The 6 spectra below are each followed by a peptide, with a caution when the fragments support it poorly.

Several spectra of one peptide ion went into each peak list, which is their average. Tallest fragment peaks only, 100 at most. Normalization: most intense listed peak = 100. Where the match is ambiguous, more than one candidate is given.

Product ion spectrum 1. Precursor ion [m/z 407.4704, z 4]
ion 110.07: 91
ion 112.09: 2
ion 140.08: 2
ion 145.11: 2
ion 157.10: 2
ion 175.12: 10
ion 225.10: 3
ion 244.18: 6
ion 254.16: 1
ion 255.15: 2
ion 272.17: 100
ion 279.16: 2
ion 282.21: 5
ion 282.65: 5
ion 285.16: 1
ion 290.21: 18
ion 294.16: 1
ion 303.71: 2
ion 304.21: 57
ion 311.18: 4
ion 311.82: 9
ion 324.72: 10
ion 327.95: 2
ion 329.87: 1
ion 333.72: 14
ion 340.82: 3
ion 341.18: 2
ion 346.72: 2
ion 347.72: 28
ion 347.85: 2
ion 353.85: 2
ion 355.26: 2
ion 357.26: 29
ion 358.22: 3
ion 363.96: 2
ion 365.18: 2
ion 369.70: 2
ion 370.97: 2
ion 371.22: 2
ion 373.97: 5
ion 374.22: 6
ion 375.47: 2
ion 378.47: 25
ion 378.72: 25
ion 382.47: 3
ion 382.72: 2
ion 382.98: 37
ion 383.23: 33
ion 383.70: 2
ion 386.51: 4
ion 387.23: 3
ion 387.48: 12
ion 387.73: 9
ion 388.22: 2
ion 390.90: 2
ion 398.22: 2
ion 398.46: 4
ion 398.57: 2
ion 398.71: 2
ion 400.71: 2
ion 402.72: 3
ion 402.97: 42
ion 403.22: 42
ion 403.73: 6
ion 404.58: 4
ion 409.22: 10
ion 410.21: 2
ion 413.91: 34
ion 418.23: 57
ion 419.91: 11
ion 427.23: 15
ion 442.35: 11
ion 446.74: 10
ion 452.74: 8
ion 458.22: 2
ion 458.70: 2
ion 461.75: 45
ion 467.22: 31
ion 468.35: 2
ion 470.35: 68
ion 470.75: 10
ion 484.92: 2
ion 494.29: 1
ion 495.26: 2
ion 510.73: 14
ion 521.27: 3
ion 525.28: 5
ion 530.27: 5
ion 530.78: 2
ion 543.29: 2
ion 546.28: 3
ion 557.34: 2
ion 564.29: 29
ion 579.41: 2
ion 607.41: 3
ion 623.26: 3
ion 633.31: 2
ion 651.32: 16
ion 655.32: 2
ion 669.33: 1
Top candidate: [iTRAQ4plex]-VLLHSPGRPSS[Phospho]PR [good]
Formula: C65[13C]3H116N22[15N]O21P
Monoisotopic mass: 1625.8525 Da
Organism: Mus musculus
Ion assignments: {"y1": 175.12, "y2": 272.17, "y5": 623.26, "y8++": 467.22, "y8+++": 311.82, "y9++": 510.73, "y9+++": 340.82, "y10+++": 386.51, "b1": 244.18, "b2": 357.26, "b3": 470.35, "b4": 607.41, "b4++": 304.21, "b5++": 347.72, "b12+++": 484.92, "y2-H2O": 254.16, "y2-NH3": 255.15, "y5-H3PO4": 525.28, "y7-H3PO4++": 369.70, "y8-H3PO4++": 418.23, "y8-H2O++": 458.22, "y8-NH3++": 458.70, "y9-H3PO4++": 461.75, "y10-H3PO4++": 530.27, "a3": 442.35, "a4": 579.41, "precursor-H3PO4++++": 382.98, "precursor-H2O++++": 402.97, "HS internal": 225.10, "PGR internal": 311.18, "SPGR internal": 398.22, "PGRPS internal": 495.26, "Imm-H": 110.07, "Imm-R-NH3": 112.09, "whole tag": 145.11, "precursor-H3PO4++++ M+1": 383.23, "precursor-H2O++++ M+1": 403.22, "y10-H3PO4++ M+1": 530.78}

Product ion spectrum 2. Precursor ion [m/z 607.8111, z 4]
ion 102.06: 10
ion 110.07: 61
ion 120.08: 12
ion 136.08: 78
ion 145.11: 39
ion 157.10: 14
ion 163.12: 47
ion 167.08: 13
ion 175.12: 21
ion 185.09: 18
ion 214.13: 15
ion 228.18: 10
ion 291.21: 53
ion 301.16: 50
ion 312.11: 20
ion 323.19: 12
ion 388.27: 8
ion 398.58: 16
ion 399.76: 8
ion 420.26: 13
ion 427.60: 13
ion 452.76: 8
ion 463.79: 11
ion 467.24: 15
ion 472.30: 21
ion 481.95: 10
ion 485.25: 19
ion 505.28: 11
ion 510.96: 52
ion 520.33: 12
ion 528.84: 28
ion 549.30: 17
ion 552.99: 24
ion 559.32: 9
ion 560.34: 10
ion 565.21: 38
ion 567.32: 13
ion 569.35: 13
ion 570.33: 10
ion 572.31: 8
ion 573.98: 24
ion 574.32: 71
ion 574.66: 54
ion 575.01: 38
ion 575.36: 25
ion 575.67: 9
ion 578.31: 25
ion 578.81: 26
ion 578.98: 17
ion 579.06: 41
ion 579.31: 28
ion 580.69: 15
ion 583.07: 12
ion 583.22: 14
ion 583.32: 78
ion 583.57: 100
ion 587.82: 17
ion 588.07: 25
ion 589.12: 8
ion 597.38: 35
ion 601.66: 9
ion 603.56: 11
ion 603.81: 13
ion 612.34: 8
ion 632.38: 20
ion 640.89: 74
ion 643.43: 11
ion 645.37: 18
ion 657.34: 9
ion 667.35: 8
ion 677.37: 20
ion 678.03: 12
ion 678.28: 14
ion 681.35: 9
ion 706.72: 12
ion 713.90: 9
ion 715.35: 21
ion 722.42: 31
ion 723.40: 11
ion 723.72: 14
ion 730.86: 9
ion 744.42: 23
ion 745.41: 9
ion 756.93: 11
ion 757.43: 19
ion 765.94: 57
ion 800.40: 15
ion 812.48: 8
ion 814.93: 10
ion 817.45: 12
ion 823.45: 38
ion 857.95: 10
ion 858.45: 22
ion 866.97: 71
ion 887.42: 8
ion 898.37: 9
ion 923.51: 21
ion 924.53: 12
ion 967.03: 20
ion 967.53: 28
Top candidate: [iTRAQ4plex]-SS[Phospho]PSLSDSYSHLSGRPVRK[iTRAQ4plex] [tentative] or [iTRAQ4plex]-S[Phospho]SPSLSDSYSHLSGRPVRK[iTRAQ4plex] [tentative]
These differ only in where the modification sits.
Organism: Mus musculus
Ion assignments for the leading candidate: {"y1": 291.21, "y4": 643.43, "y7++": 472.30, "y8++": 528.84, "y9++": 597.38, "y9+++": 398.58, "y10++": 640.89, "y10+++": 427.60, "y11++": 722.42, "y11+++": 481.95, "y12++": 765.94, "y12+++": 510.96, "y13++": 823.45, "y13+++": 549.30, "y14++": 866.97, "y14+++": 578.31, "y15++": 923.51, "y16++": 967.03, "y17+++": 677.37, "b4": 583.22, "b7": 898.37, "y7-NH3++": 463.79, "y8-NH3++": 520.33, "y10-NH3++": 632.38, "y11-NH3++": 713.90, "y12-H2O++": 756.93, "y12-NH3++": 757.43, "y13-NH3++": 814.93, "y14-NH3++": 858.45, "b2-H3PO4": 301.16, "b4-H3PO4": 485.25, "b4-H2O": 565.21, "b7-H3PO4": 800.40, "b8-H3PO4": 887.42, "precursor-H3PO4++++": 583.32, "precursor-NH3++++": 603.56, "PS-CO internal": 157.10, "PS-H2O internal": 167.08, "PS internal": 185.09, "GR internal": 214.13, "Imm-H": 110.07, "Imm-Y": 136.08, "whole tag": 145.11, "precursor-H3PO4++++ M+1": 583.57, "precursor-NH3++++ M+1": 603.81, "y16++ M+1": 967.53}

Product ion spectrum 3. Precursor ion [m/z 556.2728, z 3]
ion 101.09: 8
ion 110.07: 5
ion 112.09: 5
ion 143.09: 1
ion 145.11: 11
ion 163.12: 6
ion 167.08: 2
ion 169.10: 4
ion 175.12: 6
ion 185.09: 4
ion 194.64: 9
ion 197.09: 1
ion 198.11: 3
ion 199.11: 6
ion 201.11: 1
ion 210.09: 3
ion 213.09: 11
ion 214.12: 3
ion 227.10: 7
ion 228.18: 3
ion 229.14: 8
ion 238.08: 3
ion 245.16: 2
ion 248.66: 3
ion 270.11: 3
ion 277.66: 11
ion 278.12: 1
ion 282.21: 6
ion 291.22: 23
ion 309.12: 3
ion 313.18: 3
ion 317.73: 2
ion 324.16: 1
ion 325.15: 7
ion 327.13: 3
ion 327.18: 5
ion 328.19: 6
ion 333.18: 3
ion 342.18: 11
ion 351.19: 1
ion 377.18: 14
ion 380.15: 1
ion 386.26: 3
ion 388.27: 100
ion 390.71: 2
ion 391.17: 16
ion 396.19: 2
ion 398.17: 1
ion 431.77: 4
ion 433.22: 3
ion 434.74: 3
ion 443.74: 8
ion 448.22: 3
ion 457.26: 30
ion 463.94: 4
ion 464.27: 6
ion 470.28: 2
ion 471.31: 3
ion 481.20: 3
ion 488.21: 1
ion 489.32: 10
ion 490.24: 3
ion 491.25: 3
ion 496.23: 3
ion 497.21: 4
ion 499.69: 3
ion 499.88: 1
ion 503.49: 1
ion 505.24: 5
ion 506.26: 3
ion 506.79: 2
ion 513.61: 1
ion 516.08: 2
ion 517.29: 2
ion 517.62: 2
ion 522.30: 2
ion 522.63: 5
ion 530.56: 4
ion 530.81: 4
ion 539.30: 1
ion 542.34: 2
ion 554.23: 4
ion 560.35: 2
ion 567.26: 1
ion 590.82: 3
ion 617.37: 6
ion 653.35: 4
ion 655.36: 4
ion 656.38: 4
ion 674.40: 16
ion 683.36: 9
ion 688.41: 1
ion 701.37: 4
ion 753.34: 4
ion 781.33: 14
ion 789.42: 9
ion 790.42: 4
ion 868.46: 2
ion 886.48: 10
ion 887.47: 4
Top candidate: [iTRAQ4plex]-RSS[Phospho]PEPDGGATPK[iTRAQ4plex] [fair] or [iTRAQ4plex]-RS[Phospho]SPEPDGGATPK[iTRAQ4plex] [speculative]
These differ only in where the modification sits.
Organism: Mus musculus
Ion assignments for the leading candidate: {"y1": 291.22, "y2": 388.27, "y2++": 194.64, "y3": 489.32, "y3++": 245.16, "y4": 560.35, "y5": 617.37, "y6": 674.40, "y7": 789.42, "y8": 886.48, "y8++": 443.74, "b3++": 278.12, "b5": 781.33, "b5++": 391.17, "b7++": 497.21, "b9++": 554.23, "y3-H2O": 471.31, "y4-H2O": 542.34, "y6-H2O": 656.38, "y8-H2O": 868.46, "y8-H2O++": 434.74, "b3-H3PO4": 457.26, "b3-H3PO4++": 229.14, "b4-H3PO4++": 277.66, "b5-H3PO4": 683.36, "b5-H3PO4++": 342.18, "b6-H3PO4++": 390.71, "b7-H3PO4++": 448.22, "b7-H2O++": 488.21, "b9-H3PO4++": 505.24, "a5": 753.34, "PD-CO internal": 185.09, "TP internal": 199.11, "PD internal": 213.09, "PE internal": 227.10, "PDG internal": 270.11, "PEP internal": 324.16, "PDGG internal": 327.13, "PDGGA internal": 398.17, "Imm-R-NH3": 112.09, "whole tag": 145.11, "y7 M+1": 790.42, "y8 M+1": 887.47}

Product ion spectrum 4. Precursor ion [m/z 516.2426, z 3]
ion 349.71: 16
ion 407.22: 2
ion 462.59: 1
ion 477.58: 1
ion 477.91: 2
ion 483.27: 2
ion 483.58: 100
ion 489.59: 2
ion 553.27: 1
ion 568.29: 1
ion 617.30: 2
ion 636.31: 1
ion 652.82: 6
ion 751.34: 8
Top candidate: [iTRAQ4plex]-AQYEDIANRS[Phospho]R [good]
Formula: C58[13C]3H100N20[15N]O24P
Monoisotopic mass: 1545.7059 Da
Ion assignments: {"b4": 636.31, "b5": 751.34, "y6-H3PO4++": 349.71, "y7-H3PO4++": 407.22, "y9-H3PO4++": 553.27, "y10-H3PO4++": 617.30, "precursor-H3PO4+++": 483.58}

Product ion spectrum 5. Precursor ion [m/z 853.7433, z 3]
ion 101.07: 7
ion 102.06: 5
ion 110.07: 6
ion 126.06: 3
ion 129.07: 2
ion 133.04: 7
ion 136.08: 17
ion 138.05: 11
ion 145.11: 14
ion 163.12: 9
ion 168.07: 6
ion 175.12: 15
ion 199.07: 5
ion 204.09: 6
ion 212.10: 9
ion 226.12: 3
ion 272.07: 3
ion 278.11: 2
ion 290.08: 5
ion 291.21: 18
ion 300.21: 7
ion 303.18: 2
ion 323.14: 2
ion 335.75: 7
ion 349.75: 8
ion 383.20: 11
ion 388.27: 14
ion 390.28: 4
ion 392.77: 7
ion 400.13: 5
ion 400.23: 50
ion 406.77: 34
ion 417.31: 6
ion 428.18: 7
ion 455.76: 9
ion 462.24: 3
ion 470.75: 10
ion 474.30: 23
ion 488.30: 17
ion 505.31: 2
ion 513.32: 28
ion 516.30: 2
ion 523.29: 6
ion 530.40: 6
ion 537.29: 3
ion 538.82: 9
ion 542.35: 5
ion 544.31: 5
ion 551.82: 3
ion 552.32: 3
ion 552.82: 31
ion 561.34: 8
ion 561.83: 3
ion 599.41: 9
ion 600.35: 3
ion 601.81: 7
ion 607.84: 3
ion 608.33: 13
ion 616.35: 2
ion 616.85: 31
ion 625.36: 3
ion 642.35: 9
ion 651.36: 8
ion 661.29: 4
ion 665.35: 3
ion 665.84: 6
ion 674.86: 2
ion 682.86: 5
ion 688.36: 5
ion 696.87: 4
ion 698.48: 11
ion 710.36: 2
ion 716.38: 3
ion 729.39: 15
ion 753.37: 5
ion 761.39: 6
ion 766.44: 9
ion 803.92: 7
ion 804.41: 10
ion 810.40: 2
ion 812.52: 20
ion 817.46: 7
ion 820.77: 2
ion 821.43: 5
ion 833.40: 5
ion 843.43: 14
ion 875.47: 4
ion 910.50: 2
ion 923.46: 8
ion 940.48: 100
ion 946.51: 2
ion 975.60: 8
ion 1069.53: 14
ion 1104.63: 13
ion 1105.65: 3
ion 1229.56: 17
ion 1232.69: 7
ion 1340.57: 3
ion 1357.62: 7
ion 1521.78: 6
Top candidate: [iTRAQ4plex]-K[iTRAQ4plex]LS[Phospho]VNYEQC[Carbamidomethyl]EPNSELPQR [firm]
Formula: C100[13C]6H172N29[15N]2O38PS
Monoisotopic mass: 2558.2080 Da
Organism: Mus musculus
Ion assignments: {"y1": 175.12, "y2": 303.18, "y3": 400.23, "y4": 513.32, "y5": 642.35, "y6": 729.39, "y7": 843.43, "y8": 940.48, "y8++": 470.75, "y9": 1069.53, "y10": 1229.56, "y11": 1357.62, "b1": 417.31, "b2": 530.40, "b5": 910.50, "b5++": 455.76, "b6++": 537.29, "b7++": 601.81, "b8++": 665.84, "y3-NH3": 383.20, "y8-NH3": 923.46, "y8-NH3++": 462.24, "y11-NH3": 1340.57, "b3-H3PO4": 599.41, "b3-H3PO4++": 300.21, "b4-H3PO4": 698.48, "b4-H3PO4++": 349.75, "b5-H3PO4": 812.52, "b5-H3PO4++": 406.77, "b6-H3PO4": 975.60, "b6-H3PO4++": 488.30, "b7-H3PO4": 1104.63, "b7-H3PO4++": 552.82, "b8-H3PO4": 1232.69, "b8-H3PO4++": 616.85, "b9-H3PO4++": 696.87, "b10-H3PO4": 1521.78, "b10-H3PO4++": 761.39, "PN internal": 212.10, "PQ internal": 226.12, "C[Carbamidomethyl]E-H2O internal": 272.07, "NY internal": 278.11, "C[Carbamidomethyl]E internal": 290.08, "EPNS internal": 428.18, "Imm-Q": 101.07, "Imm-E": 102.06, "Imm-C(cam)": 133.04, "Imm-Y": 136.08, "whole tag": 145.11, "b7-H3PO4 M+1": 1105.65}

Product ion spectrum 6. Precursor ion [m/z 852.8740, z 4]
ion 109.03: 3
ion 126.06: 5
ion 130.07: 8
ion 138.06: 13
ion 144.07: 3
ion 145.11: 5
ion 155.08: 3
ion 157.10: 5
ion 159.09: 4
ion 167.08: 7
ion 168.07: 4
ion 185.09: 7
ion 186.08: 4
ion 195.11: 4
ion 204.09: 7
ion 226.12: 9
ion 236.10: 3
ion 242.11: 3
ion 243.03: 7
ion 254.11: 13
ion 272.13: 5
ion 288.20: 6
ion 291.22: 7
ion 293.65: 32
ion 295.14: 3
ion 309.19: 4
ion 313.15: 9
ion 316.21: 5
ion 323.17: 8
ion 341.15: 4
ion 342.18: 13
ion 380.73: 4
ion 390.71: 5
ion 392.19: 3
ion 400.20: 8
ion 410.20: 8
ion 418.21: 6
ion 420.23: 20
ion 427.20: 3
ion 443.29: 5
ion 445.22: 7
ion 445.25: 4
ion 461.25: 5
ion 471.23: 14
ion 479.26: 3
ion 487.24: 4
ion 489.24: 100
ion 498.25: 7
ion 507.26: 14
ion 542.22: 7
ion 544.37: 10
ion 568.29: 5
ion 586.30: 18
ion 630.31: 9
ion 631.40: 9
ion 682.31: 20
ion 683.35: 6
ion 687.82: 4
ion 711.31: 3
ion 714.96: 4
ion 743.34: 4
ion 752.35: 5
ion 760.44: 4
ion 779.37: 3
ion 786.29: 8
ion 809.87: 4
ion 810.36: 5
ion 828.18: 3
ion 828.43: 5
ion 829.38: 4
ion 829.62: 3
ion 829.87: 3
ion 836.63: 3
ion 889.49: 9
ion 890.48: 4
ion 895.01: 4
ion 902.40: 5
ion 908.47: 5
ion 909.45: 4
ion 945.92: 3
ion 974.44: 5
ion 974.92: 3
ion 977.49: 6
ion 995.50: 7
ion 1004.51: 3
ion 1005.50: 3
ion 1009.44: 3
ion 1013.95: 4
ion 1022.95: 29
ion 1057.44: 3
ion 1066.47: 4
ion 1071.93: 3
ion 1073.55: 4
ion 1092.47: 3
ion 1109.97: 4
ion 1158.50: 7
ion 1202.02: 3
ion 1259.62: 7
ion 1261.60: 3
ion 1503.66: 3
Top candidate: [iTRAQ4plex]-DGTAPPPQSPSSPGSGQDEDWS[Phospho]DEESPRK[iTRAQ4plex] [firm]
Formula: C133[13C]6H211N38[15N]2O58P
Monoisotopic mass: 3407.4671 Da
Organism: Mus musculus
Ion assignments: {"y1": 291.22, "y3": 544.37, "y4": 631.40, "y4++": 316.21, "y5": 760.44, "y5++": 380.73, "y6": 889.49, "y6++": 445.25, "y7": 1004.51, "y17++": 1071.93, "y17+++": 714.96, "b3": 418.21, "b4": 489.24, "b5": 586.30, "b6": 683.35, "b8": 908.47, "b9": 995.50, "y8-H3PO4": 1073.55, "y9-H3PO4": 1259.62, "y9-H3PO4++": 630.31, "y10-H3PO4++": 687.82, "y11-H3PO4": 1503.66, "y11-H3PO4++": 752.35, "y12-H3PO4++": 809.87, "y14-H3PO4++": 902.40, "y15-H3PO4++": 945.92, "y16-H3PO4++": 974.44, "y17-H3PO4++": 1022.95, "y18-H3PO4++": 1066.47, "y19-H3PO4++": 1109.97, "y20-H3PO4++": 1158.50, "y21-H3PO4++": 1202.02, "b3-H2O": 400.20, "b4-H2O": 471.23, "b5-H2O": 568.29, "b9-H2O": 977.49, "a4": 461.25, "PG internal": 155.08, "SP-CO internal": 157.10, "SP-H2O internal": 167.08, "SP internal": 185.09, "PP internal": 195.11, "PQ internal": 226.12, "SPG internal": 242.11, "SPS-H2O internal": 254.11, "SPS internal": 272.13, "PQS-H2O internal": 295.14, "PQS internal": 313.15, "PPQ internal": 323.17, "PPQS internal": 410.20, "PPPQ internal": 420.23, "PGSGQ internal": 427.20, "PPPQS internal": 507.26, "PGSGQD internal": 542.22, "Imm-W": 159.09, "whole tag": 145.11, "y12-H3PO4++ M+1": 810.36, "y16-H3PO4++ M+1": 974.92, "y7 M+1": 1005.50}

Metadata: Organism: Mus musculus. Fragmentation method: HCD.